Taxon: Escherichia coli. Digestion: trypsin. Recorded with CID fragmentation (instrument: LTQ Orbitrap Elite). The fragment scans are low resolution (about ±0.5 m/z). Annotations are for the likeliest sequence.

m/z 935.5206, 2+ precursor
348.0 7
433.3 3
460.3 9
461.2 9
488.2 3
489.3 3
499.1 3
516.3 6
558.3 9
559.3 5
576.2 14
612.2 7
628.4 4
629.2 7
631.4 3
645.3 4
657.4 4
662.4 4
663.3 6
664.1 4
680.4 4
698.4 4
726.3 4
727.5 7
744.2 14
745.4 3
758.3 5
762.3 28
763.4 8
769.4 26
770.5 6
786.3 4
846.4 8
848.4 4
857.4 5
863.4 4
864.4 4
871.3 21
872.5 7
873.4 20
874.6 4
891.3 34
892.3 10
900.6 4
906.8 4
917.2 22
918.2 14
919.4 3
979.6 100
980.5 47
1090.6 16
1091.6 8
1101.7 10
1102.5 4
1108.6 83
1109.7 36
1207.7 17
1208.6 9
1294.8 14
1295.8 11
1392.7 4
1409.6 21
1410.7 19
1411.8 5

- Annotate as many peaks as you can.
  348.0 -> b3, 460.3 -> y4, 461.2 -> b4, 558.3 -> b5-H2O, 576.2 -> b5, 645.3 -> b6-H2O, 663.3 -> b6, 744.2 -> b7-H2O, 745.4 -> b7-H2O+i, 762.3 -> b7, 763.4 -> b7+i, 769.4 -> y7, 770.5 -> y7+i, 863.4 -> a8, 873.4 -> b8-H2O, 874.6 -> b8-H2O+i, 891.3 -> b8, 892.3 -> b8+i, 979.6 -> y9, 980.5 -> y9+i, 1090.6 -> y10-H2O, 1108.6 -> y10, 1109.7 -> y10+i, 1207.7 -> y11, 1208.6 -> y11+i, 1294.8 -> y12, 1295.8 -> y12+i, 1409.6 -> y13

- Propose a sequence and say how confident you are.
  SM(+15.99)LLDSVEPLPLVDVVK, secure

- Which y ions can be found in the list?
  y4, y7, y9, y10, y11, y12 and y13.

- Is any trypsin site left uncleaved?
  No.

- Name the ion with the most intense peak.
  m/z 979.6 is due to y9, that is, the last 9 residues (PLPLVDVVK), charge 1+.